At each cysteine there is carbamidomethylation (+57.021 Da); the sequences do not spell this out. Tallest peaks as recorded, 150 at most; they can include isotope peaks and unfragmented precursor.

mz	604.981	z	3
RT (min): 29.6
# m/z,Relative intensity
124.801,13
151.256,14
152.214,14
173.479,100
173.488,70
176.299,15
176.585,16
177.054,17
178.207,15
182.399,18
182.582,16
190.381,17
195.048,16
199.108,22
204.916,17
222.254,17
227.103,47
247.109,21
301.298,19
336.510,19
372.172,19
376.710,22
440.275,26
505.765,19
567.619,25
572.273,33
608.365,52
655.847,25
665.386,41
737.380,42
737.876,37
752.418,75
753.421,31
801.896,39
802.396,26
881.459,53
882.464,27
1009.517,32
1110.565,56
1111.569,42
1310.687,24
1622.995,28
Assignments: 440.28 y3, 608.37 y5, 665.39 y6, 752.42 y7, 376.71 y7^2, 881.46 y8, 1009.52 y9, 1110.57 y10, 1310.69 y12, 655.85 y12^2, 737.38 y13^2, 801.90 y14^2, 199.11 PE-CO internal, 227.10 PE internal, 737.88 y13^2 isotope, 753.42 y7 isotope, 802.40 y14^2 isotope, 882.46 y8 isotope, 1111.57 y10 isotope
Leading candidate: LPEYTVTQESGPAHRK - very high, 99%
Theoretical neutral mass: 1811.9166 Da | Share of listed intensity explained: 56% | Bonds covered: 10 of 15 | Species: Homo sapiens | Measured neutral mass: 1811.921 Da

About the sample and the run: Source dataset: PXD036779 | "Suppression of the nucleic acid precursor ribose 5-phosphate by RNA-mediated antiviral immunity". organism=Homo sapiens. Sample conditions: strain: HEK293 (PKR suppressed); material: cells; time: 48 h after transfection; extract: GFP-Trap pull-down, tryptic digest. Proteins were cut into peptides with trypsin. Spectrometer: Orbitrap Fusion.